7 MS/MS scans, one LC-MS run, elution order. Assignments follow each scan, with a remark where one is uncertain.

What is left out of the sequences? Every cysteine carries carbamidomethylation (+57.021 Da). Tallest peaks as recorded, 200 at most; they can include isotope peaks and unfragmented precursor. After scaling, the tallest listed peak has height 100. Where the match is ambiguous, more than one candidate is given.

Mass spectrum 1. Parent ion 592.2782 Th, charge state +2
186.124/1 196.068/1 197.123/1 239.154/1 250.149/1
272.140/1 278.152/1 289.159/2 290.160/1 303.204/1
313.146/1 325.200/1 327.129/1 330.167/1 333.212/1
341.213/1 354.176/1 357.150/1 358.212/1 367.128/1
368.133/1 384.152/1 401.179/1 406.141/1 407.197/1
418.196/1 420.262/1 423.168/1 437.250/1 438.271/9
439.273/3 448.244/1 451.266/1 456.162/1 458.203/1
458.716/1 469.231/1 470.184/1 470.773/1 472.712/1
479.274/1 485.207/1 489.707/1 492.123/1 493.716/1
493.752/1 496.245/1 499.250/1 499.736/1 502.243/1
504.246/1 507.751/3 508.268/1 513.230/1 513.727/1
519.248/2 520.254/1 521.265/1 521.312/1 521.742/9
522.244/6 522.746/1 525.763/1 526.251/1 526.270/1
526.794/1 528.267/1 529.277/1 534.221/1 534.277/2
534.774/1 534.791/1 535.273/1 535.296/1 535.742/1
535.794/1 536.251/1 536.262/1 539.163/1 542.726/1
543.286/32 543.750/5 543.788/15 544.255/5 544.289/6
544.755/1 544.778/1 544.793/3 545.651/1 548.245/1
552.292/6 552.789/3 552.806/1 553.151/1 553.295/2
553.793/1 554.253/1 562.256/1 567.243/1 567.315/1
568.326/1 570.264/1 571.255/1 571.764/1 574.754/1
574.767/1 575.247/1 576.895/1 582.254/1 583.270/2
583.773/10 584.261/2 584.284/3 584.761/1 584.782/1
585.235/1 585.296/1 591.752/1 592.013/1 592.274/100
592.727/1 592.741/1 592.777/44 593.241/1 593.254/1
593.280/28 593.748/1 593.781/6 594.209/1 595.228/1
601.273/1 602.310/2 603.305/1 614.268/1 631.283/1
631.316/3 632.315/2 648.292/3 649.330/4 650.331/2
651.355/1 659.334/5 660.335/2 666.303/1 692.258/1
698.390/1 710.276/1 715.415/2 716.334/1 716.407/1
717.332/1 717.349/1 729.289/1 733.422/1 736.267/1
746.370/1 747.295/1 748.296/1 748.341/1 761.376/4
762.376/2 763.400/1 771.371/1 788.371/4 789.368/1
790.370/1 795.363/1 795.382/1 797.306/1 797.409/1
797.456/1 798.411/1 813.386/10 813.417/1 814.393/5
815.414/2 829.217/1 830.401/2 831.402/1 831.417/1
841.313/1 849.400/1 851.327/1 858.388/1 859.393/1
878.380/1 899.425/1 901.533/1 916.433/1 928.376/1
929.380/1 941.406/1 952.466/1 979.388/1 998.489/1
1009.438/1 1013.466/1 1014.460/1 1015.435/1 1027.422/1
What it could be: {"VRS[Phospho]LETENR": "confident"}
PTMs: phosphorylation on S3; Calculated mass: 1182.5394 Da; Cleavages seen: 7 of 8; Order not fixed by the main ion series: V1-R2
Peak identities: 592.274 -> prec++, 592.777 -> prec++ M+1, 543.286 -> prec-H3PO4++, 593.280 -> prec++ M+2, 543.788 -> prec-H3PO4++ M+1, 583.773 -> prec-NH3++, 593.781 -> prec++ M+3, 544.289 -> prec-H3PO4++ M+2, 761.376 -> y6, 544.793 -> prec-H3PO4++ M+3, 648.292 -> y5, 830.401 -> y7-H3PO4, 583.270 -> prec-H2O++, 762.376 -> y6 M+1, 289.159 -> y2, 519.248 -> y4, 928.376 -> y7, 423.168 -> b3, 239.154 -> b2-NH3, 929.380 -> y7 M+1, 1009.438 -> b8, 748.341 -> b6-H2O, 272.140 -> y2-NH3, 325.200 -> b3-H3PO4, 797.409 -> b7-H3PO4, 401.179 -> y3-NH3, 567.315 -> b5-H3PO4, 878.380 -> b7-NH3, 798.411 -> b7-H3PO4 M+1, 520.254 -> y4 M+1, 831.402 -> y7-H3PO4 M+1, 418.196 -> y3, 534.221 -> y8-NH3++, 493.752 -> y8-H3PO4++, 406.141 -> b3-NH3, 536.262 -> b4

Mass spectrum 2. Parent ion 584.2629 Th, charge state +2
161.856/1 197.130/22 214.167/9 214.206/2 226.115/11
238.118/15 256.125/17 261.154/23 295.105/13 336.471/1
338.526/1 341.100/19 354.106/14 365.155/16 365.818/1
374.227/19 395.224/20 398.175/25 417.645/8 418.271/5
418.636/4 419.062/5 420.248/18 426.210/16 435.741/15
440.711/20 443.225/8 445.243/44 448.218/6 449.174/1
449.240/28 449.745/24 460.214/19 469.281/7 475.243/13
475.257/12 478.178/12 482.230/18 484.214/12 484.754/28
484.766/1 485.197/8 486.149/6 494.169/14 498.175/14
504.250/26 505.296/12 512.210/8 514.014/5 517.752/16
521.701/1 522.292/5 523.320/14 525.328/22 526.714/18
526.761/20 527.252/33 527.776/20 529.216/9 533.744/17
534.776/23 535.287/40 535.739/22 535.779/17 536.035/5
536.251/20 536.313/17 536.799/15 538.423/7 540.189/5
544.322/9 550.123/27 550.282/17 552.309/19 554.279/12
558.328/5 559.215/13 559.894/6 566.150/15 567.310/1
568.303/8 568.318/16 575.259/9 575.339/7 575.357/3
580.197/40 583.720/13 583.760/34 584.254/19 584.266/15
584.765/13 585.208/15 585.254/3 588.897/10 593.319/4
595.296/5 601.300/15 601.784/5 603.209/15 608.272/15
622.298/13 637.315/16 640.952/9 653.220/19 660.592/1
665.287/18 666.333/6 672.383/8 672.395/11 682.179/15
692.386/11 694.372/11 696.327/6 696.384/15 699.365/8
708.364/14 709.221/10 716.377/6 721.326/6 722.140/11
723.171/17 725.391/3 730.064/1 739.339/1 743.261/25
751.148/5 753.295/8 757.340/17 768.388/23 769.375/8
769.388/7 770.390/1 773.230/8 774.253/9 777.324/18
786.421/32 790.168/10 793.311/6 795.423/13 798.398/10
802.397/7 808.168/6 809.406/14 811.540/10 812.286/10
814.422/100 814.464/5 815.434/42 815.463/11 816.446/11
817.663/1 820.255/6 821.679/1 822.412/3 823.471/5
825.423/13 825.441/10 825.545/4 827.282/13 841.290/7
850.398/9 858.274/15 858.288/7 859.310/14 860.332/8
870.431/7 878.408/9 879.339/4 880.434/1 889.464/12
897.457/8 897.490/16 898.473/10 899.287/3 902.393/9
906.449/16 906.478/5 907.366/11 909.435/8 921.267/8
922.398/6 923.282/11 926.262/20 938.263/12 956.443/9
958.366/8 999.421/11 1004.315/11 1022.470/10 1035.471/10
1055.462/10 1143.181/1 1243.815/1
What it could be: {"TAT[Phospho]PEIVDNK": "probable", "T[Phospho]ATPEIVDNK": "unlikely"}
The doubt is over which residue is modified.
PTMs: phosphorylation on T3; Calculated mass: 1166.5220 Da; Cleavages seen: 5 of 9; Order not fixed by the main ion series: A2-T3, P4-E5, V7-D8, N9-K10
Peak identities, assuming the first: 814.422 -> y7, 535.287 -> prec-H3PO4++, 580.197 -> b5, 449.240 -> y8-H3PO4++, 484.754 -> y9-H3PO4++, 449.745 -> y8-H3PO4++ M+1, 261.154 -> y2, 482.230 -> b5-H3PO4, 256.125 -> b3-H3PO4, 533.744 -> y9++, 584.266 -> prec++, 354.106 -> b3, 809.406 -> b8-H3PO4, 584.765 -> prec++ M+1, 475.257 -> y4, 554.279 -> internal PEIVD, 694.372 -> b7-H3PO4, 907.366 -> b8, 575.259 -> prec-H2O++, 699.365 -> y6-H2O, 897.457 -> y8-H3PO4, 595.296 -> b6-H3PO4

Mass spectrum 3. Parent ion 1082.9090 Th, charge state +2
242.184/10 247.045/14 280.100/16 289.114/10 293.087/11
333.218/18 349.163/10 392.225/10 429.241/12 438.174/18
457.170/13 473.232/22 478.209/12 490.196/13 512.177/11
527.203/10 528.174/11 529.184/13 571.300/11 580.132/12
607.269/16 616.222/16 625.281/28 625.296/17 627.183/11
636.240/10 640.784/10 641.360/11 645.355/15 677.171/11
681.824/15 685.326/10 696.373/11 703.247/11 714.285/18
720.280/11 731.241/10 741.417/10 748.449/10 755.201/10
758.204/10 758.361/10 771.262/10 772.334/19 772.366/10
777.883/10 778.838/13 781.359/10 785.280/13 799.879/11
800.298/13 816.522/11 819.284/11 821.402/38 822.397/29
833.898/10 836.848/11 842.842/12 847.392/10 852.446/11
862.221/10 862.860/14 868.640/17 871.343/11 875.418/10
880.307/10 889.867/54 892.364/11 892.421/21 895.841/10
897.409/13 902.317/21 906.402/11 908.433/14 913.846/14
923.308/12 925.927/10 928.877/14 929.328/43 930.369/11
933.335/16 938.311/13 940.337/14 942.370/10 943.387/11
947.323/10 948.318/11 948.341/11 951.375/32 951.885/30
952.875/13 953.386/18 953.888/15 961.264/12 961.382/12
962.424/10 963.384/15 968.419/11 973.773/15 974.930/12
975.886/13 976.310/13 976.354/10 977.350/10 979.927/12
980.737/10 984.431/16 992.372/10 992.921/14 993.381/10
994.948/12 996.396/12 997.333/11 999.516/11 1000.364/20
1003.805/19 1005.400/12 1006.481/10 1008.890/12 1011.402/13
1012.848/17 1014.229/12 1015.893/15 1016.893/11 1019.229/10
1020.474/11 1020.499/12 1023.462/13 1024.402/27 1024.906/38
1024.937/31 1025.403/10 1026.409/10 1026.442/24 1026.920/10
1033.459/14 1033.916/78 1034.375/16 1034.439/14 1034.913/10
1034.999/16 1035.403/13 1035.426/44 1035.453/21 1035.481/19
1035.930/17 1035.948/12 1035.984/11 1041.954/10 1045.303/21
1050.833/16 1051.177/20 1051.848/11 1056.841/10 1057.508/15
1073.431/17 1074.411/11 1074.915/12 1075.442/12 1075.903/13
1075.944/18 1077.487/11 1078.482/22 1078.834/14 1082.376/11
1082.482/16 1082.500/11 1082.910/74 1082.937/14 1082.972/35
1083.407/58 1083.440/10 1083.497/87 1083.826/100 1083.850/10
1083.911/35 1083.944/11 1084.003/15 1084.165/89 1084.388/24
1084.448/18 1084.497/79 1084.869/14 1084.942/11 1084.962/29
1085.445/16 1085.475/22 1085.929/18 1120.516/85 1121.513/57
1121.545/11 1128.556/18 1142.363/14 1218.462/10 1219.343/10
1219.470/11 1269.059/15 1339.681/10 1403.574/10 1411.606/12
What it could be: {"GSGSGGSGS[Phospho]DSEPDSPVFEDSK": "possible", "GSGSGGSGSDS[Phospho]EPDSPVFEDSK": "unlikely", "GSGSGGS[Phospho]GSDSEPDSPVFEDSK": "unlikely"}
The doubt is over which residue is modified.
Peak identities, assuming the first: 1120.516 -> y10, 1033.916 -> prec-H3PO4++, 1082.910 -> prec++, 1083.407 -> prec++ M+1, 1121.513 -> y10 M+1, 889.867 -> y18-H3PO4++, 821.402 -> y7, 625.281 -> y5, 1045.303 -> b12, 607.269 -> y5-H2O, 908.433 -> y8, 1142.363 -> b13, 1023.462 -> y9, 478.209 -> y4, 947.323 -> b12-H3PO4, 289.114 -> b4

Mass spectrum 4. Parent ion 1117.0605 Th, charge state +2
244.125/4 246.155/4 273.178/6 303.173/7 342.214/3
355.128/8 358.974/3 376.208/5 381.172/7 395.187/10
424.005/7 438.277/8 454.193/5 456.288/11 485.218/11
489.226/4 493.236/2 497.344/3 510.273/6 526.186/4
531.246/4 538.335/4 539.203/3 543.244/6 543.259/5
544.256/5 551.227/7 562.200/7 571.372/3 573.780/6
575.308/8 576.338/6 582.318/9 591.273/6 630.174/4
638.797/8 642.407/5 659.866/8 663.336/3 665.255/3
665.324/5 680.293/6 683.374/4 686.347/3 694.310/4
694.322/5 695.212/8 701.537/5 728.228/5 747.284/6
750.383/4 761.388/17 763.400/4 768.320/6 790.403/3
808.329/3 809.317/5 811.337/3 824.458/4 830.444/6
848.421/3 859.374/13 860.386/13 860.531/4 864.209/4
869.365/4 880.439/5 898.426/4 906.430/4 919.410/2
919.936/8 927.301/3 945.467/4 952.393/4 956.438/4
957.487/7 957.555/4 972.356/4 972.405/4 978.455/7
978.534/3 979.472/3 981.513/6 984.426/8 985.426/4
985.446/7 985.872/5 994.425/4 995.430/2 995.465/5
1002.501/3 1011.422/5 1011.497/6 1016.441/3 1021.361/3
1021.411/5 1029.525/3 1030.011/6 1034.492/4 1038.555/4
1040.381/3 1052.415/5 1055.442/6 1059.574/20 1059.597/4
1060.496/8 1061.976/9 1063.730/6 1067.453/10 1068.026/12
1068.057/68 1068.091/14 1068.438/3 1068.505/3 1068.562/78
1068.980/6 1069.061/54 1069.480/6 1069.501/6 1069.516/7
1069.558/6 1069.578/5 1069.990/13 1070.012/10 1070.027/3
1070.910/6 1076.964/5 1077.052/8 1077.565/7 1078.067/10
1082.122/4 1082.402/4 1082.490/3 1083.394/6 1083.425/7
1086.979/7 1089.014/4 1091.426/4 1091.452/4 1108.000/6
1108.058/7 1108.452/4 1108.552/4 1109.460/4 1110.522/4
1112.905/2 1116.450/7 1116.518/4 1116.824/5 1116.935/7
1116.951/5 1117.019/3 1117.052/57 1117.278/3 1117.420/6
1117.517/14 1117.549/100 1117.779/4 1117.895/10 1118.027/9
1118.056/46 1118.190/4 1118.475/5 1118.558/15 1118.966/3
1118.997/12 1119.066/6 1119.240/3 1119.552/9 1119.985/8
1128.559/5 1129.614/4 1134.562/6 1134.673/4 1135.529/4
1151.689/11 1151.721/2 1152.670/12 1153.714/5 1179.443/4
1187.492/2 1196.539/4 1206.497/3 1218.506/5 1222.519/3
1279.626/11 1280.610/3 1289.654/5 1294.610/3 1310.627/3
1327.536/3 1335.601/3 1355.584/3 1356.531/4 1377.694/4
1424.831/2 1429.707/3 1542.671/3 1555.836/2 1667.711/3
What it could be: {"RGS[Phospho]LGEEGSEPPPPPPLPLAR": "likely", "RGSLGEEGS[Phospho]EPPPPPPLPLAR": "unlikely"}
The doubt is over which residue is modified.
Peak identities, assuming the first: 1068.057 -> prec-H3PO4++, 1117.052 -> prec++, 1151.689 -> y11, 456.288 -> y4, 984.426 -> b10-H3PO4, 1108.058 -> prec-H2O++, 551.227 -> b5, 1030.011 -> b20++, 576.338 -> y11++, 809.317 -> b7, 1356.531 -> b13-NH3, 985.426 -> b10-H3PO4 M+1, 1179.443 -> b11, 246.155 -> y2, 1108.552 -> prec-H2O++ M+1, 1134.673 -> y11-NH3, 1082.402 -> b10, 860.531 -> y8, 342.214 -> y3-NH3, 1355.584 -> b13-H2O

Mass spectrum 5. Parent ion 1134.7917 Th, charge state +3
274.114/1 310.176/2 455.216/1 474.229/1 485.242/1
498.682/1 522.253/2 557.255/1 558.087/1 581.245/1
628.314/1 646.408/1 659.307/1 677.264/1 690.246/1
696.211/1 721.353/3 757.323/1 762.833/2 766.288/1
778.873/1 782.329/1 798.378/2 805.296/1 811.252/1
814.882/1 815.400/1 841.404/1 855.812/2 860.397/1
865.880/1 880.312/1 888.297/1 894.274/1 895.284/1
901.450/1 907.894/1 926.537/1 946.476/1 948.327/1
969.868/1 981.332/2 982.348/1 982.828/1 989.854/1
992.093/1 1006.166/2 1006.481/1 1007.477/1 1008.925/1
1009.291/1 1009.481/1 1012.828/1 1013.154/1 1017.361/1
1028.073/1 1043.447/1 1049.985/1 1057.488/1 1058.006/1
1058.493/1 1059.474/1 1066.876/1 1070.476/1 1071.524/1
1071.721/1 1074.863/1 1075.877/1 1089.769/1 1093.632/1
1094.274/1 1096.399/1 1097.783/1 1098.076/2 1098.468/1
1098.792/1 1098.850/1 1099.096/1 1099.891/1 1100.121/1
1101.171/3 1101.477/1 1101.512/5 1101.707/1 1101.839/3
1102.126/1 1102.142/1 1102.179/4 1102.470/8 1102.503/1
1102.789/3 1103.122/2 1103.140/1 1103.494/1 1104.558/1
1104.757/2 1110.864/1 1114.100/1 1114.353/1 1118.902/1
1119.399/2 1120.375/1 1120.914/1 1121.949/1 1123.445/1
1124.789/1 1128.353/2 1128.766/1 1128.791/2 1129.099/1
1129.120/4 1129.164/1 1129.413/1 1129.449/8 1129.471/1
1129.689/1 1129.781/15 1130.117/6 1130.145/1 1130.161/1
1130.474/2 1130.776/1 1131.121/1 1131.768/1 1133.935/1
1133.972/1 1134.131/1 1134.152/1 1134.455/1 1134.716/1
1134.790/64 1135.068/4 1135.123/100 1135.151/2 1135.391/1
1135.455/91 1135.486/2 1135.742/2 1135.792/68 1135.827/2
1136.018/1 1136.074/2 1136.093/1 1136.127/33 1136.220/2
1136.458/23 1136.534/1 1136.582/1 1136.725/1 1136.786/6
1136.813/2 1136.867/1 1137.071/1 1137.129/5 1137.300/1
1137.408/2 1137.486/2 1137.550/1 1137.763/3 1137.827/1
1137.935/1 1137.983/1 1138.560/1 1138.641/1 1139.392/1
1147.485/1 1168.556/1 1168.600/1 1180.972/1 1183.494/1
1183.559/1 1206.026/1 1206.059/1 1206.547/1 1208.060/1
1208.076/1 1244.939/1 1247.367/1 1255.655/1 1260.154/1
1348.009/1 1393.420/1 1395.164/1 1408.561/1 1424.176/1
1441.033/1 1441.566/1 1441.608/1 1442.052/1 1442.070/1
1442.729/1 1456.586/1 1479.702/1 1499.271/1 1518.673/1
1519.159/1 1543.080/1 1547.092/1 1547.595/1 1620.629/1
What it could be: {"CDDS[Phospho]PRTPSNT[Phospho]PSAEADWSPGLELHPDYK": "unlikely", "CDDS[Phospho]PRT[Phospho]PSNTPSAEADWSPGLELHPDYK": "unlikely", "CDDS[Phospho]PRTPS[Phospho]NTPSAEADWSPGLELHPDYK": "unlikely"}
The doubt is over which residue is modified.
Peak identities, assuming the first: 1135.123 -> prec+++ M+1, 1135.455 -> prec+++ M+2, 1135.792 -> prec+++ M+3, 1134.790 -> prec+++, 1129.781 -> prec-H2O+++ M+3, 1129.449 -> prec-H2O+++ M+2, 1129.120 -> prec-H2O+++ M+1, 721.353 -> y12++, 522.253 -> y4, 310.176 -> y2, 981.332 -> b17++, 1128.791 -> prec-H2O+++, 1441.033 -> b25++, 696.211 -> b11++, 1255.655 -> y11, 1102.126 -> prec-H3PO4+++, 628.314 -> y11++, 888.297 -> b15++, 1006.481 -> y18++, 1547.595 -> b27++ M+1, 558.087 -> b4, 659.307 -> y5, 778.873 -> y13++, 1071.524 -> y9, 901.450 -> y7, 1547.092 -> b27++, 1168.600 -> y10, 895.284 -> b7-H2O M+1, 894.274 -> b7-H2O, 811.252 -> b6

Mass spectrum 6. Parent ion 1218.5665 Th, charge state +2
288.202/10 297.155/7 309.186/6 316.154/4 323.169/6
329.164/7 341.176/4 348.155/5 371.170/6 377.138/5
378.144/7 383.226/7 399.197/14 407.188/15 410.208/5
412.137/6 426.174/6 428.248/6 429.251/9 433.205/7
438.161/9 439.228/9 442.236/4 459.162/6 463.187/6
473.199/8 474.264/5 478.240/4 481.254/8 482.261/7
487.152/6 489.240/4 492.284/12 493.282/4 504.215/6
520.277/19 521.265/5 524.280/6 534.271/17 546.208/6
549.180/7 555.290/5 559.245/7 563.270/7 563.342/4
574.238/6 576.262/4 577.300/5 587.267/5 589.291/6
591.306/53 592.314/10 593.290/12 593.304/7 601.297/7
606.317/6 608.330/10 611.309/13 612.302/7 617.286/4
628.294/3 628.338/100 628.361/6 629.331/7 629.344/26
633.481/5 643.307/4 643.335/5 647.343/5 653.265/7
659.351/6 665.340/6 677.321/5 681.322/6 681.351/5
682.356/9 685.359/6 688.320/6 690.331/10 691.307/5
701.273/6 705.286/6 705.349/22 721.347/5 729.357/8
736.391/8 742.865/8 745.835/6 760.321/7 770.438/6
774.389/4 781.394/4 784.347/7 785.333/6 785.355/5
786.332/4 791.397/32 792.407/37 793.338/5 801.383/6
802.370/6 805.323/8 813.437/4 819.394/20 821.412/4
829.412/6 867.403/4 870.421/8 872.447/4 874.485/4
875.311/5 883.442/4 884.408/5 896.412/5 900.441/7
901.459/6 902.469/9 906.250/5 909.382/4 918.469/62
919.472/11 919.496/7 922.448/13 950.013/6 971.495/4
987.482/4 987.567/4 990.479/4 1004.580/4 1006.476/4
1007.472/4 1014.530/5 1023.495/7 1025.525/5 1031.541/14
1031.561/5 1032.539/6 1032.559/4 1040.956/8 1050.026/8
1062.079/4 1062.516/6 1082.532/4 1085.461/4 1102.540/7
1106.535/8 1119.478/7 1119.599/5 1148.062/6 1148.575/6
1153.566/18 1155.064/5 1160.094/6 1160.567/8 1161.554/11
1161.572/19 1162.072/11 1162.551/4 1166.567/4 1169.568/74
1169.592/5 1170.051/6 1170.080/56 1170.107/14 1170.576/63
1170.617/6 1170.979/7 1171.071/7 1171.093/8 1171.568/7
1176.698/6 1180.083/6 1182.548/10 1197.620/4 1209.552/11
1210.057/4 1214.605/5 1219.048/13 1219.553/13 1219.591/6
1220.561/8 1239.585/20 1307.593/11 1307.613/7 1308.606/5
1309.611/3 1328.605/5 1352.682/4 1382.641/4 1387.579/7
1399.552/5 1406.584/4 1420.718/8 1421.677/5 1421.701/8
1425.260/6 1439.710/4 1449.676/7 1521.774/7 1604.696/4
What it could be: {"KDLYANNVLS[Phospho]GGTTMYPGIADR": "possible", "KDLYANNVLSGGT[Phospho]TMYPGIADR": "unlikely", "KDLYANNVLSGGTT[Phospho]MYPGIADR": "unlikely"}
The doubt is over which residue is modified.
Peak identities, assuming the first: 628.338 -> y6, 1169.568 -> prec-H3PO4++, 918.469 -> b8, 591.306 -> b5, 791.397 -> y7, 629.344 -> y6 M+1, 705.349 -> b6, 819.394 -> b7, 520.277 -> b4, 1031.541 -> b9, 399.197 -> internal ANNV, 922.448 -> y8, 611.309 -> y6-NH3, 919.472 -> b8 M+1, 1209.552 -> prec-H2O++, 592.314 -> b5 M+1, 1106.535 -> y10-H2O, 1307.613 -> y13-H3PO4, 1387.579 -> y13-H2O, 900.441 -> b8-H2O, 1023.495 -> y9, 1032.539 -> b9 M+1, 802.370 -> b7-NH3, 901.459 -> b8-NH3, 801.383 -> b7-H2O, 463.187 -> internal YANN, 688.320 -> b6-NH3, 1014.530 -> b9-NH3, 474.264 -> y4, 1214.605 -> b12-H3PO4, 1308.606 -> y13-H3PO4 M+1, 1007.472 -> y9-NH3 M+1, 1210.057 -> prec-H2O++ M+1, 1006.476 -> y9-NH3, 774.389 -> b15-H3PO4++, 1082.532 -> b21-H3PO4++, 628.294 -> b11++, 1309.611 -> y13-H3PO4 M+2

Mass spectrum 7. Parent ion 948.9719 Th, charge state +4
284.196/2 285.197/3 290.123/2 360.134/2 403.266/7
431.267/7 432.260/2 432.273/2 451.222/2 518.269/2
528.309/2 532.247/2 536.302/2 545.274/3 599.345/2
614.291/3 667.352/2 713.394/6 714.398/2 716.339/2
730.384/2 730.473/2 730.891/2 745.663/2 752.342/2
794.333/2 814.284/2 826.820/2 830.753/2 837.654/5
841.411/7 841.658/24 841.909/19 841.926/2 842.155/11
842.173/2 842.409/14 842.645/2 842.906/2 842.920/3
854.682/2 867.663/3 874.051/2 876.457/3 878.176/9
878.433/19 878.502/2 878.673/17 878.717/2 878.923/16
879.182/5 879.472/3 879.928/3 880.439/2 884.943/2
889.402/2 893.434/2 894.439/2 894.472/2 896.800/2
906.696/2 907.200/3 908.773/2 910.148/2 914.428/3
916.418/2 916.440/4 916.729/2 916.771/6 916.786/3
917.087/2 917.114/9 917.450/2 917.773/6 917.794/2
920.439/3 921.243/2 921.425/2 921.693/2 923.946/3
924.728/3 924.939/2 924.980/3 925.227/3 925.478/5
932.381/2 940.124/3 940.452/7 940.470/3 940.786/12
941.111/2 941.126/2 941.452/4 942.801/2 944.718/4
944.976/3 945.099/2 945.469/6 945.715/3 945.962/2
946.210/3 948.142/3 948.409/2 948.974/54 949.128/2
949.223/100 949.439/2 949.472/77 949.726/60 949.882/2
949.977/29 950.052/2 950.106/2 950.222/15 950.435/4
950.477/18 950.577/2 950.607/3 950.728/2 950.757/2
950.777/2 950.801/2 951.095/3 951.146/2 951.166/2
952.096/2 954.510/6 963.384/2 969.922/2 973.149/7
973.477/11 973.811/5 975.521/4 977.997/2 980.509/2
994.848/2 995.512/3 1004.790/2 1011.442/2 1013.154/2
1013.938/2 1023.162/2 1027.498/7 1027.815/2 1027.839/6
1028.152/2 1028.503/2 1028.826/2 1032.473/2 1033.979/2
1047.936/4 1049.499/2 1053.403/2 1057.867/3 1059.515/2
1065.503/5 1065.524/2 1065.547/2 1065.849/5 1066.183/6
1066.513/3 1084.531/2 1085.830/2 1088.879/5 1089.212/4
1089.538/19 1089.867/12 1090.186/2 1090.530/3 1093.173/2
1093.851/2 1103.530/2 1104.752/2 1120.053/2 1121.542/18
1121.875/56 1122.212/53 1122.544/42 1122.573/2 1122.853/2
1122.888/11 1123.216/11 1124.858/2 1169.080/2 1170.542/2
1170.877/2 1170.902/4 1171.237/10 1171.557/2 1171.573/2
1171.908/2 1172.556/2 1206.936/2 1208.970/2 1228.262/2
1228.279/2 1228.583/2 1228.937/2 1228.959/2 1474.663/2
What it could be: {"LGIFPANYVAPCRPAASPAPPPSRPSS[Phospho]PVHVAFER": "possible", "LGIFPANYVAPCRPAASPAPPPS[Phospho]RPSSPVHVAFER": "unlikely", "LGIFPANYVAPCRPAASPAPPPSRPS[Phospho]SPVHVAFER": "unlikely", "LGIFPANYVAPCRPAAS[Phospho]PAPPPSRPSSPVHVAFER": "unlikely"}
The doubt is over which residue is modified.
Peak identities, assuming the first: 949.223 -> prec++++ M+1, 949.472 -> prec++++ M+2, 949.726 -> prec++++ M+3, 1121.875 -> y31+++ M+1, 948.974 -> prec++++, 1122.212 -> y31+++ M+2, 1122.544 -> y31+++ M+3, 878.433 -> y32++++ M+1, 1121.542 -> y31+++, 940.786 -> y26+++ M+2, 973.477 -> y27+++ M+1, 917.114 -> y25+++ M+2, 878.176 -> y32++++, 841.411 -> b16-NH3++, 403.266 -> a4, 431.267 -> b4, 973.149 -> y27+++, 940.452 -> y26+++ M+1, 1027.498 -> y28+++, 1027.839 -> y28+++ M+1, 954.510 -> y8, 713.394 -> b7, 916.771 -> y25+++ M+1, 973.811 -> y27+++ M+2, 916.440 -> y25+++, 944.718 -> prec-NH3++++, 975.521 -> b9, 920.439 -> y16++, 944.976 -> prec-NH3++++ M+1, 940.124 -> y26+++, 876.457 -> b8, 730.891 -> b13++ M+1, 1065.524 -> y29+++, 884.943 -> b17-NH3++, 1170.542 -> y32+++, 432.273 -> b4 M+1, 917.450 -> y25+++ M+3, 941.126 -> y26+++ M+3, 528.309 -> b5, 599.345 -> b6, 714.398 -> b7 M+1, 1206.936 -> b34+++, 451.222 -> y3, 830.753 -> y23+++, 1170.877 -> y32+++ M+1, 284.196 -> b3, 1065.547 -> b21-H2O++, 730.384 -> b13++

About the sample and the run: The sample was prepared from Homo sapiens. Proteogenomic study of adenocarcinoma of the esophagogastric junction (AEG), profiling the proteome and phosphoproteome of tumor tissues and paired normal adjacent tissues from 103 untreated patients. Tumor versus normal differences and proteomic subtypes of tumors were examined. Enzyme: trypsin. Instrument of acquisition: autoflex.